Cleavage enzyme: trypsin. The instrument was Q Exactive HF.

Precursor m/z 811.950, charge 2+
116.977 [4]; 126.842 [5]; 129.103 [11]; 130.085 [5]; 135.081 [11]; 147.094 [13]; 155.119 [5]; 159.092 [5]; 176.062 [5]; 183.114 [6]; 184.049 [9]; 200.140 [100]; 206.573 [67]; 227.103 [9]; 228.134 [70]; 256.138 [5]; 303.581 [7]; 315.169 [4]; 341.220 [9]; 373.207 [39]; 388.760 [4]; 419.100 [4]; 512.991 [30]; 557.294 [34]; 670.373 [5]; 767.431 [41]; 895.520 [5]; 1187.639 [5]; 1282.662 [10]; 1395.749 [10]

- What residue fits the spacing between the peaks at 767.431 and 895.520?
  Taking the difference yields 128.089, in agreement with lysine (K), residue mass 128.095.

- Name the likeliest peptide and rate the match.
  NIINSWKPLPSPEK (confidence 0.99)

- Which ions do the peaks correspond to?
  200.140: a2
228.134: b2
767.431: y7
373.207: y3
557.294: y5
129.103: y1-18
1282.662: y11
1395.749: y12
341.220: b3
227.103: int PE
159.092: imm(W)
670.373: y6
130.085: y1-17
895.520: y8